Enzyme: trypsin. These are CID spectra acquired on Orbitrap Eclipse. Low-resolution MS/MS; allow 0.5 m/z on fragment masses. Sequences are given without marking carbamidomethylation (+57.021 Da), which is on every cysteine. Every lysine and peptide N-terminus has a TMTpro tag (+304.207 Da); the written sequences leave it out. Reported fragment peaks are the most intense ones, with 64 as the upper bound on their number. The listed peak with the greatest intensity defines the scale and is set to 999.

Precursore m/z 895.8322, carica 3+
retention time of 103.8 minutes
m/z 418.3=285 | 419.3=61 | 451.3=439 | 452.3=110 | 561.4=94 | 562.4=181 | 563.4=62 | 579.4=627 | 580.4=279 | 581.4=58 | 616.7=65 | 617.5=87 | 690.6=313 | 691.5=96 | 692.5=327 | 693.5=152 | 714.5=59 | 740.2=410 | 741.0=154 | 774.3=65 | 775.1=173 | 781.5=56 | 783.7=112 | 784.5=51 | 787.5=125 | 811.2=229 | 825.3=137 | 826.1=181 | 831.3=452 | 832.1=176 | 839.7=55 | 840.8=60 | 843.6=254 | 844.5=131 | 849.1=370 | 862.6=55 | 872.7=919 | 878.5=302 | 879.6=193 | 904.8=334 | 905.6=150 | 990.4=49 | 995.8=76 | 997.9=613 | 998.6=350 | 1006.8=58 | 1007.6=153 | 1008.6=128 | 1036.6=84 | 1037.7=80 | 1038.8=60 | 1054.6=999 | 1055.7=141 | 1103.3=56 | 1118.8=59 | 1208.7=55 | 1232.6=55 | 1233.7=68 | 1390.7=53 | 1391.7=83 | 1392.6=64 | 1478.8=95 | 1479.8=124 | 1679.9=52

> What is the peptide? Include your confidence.
LPAGAEPYEFVSLEWLQK
Certainty: 0.99

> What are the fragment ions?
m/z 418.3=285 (b1) | 419.3=61 (b1 iso1) | 451.3=439 (y1) | 452.3=110 (y1 iso1) | 561.4=94 (y2-H2O) | 562.4=181 (y2-NH3) | 563.4=62 (y2-NH3 iso1) | 579.4=627 (y2) | 580.4=279 (y2 iso1) | 581.4=58 (unknown) | 616.7=65 (b9(2+)) | 617.5=87 (unknown) | 690.6=313 (b10(2+)) | 691.5=96 (unknown) | 692.5=327 (y3) | 693.5=152 (y3 iso1) | 714.5=59 (b5) | 740.2=410 (b11(2+)) | 741.0=154 (unknown) | 774.3=65 (unknown) | 775.1=173 (unknown) | 781.5=56 (unknown) | 783.7=112 (b12(2+)) | 784.5=51 (unknown) | 787.5=125 (unknown) | 811.2=229 (unknown) | 825.3=137 (unknown) | 826.1=181 (unknown) | 831.3=452 (b13-H2O(2+)) | 832.1=176 (unknown) | 839.7=55 (unknown) | 840.8=60 (unknown) | 843.6=254 (b6) | 844.5=131 (b6 iso1) | 849.1=370 (unknown) | 862.6=55 (unknown) | 872.7=919 (unknown) | 878.5=302 (y4) | 879.6=193 (y4 iso1) | 904.8=334 (b14(2+)) | 905.6=150 (unknown) | 990.4=49 (unknown) | 995.8=76 (unknown) | 997.9=613 (b15(2+)) | 998.6=350 (unknown) | 1006.8=58 (unknown) | 1007.6=153 (y5) | 1008.6=128 (unknown) | 1036.6=84 (unknown) | 1037.7=80 (unknown) | 1038.8=60 (unknown) | 1054.6=999 (unknown) | 1055.7=141 (unknown) | 1103.3=56 (unknown) | 1118.8=59 (unknown) | 1208.7=55 (unknown) | 1232.6=55 (b9) | 1233.7=68 (unknown) | 1390.7=53 (unknown) | 1391.7=83 (unknown) | 1392.6=64 (unknown) | 1478.8=95 (b11) | 1479.8=124 (unknown) | 1679.9=52 (unknown)

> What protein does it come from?
Ubiquitin carboxyl-terminal hydrolase 48 (USP48, Q86UV5), residues 479 to 496.

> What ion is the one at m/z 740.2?
m/z 740.2 is identified as b11(2+), representing the first 11 residues (LPAGAEPYEFV), charge 2+.

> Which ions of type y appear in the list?
y1, y2, y3, y4 and y5.

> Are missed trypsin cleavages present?
None were missed.